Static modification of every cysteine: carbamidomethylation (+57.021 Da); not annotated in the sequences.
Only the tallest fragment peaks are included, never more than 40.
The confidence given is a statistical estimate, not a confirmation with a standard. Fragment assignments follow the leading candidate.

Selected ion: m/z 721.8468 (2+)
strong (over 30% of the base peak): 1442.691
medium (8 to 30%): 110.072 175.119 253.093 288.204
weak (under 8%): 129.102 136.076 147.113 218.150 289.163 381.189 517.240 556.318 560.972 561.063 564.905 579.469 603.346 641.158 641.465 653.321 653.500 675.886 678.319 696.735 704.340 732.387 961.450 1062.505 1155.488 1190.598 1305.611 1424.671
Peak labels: 175.119 (y1), 288.204 (y2), 603.346 (y5), 732.387 (y6), 961.450 (y8), 1062.505 (y9), 1190.598 (y10), 653.321 (y11²⁺), 253.093 (b2), 381.189 (b3), 1155.488 (b10), 1442.691 (parent), 110.072 (H immonium)
Top candidate: HDKTNDELSDLR
Est. probability: 99%
Molecular formula: C58H95N19O24 | Calculated mass: 1441.6797 Da | Intensity explained: 80% | Measured neutral mass: 1441.679 Da

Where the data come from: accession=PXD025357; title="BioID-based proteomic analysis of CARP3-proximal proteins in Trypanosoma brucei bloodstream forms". The sample was prepared from Trypanosoma brucei. Recorded for this sample: material: cells; time: bloodstream form. The protease here was trypsin. Instrument: Q Exactive. Fragments with a clear isotope pattern were recalculated as singly charged ions.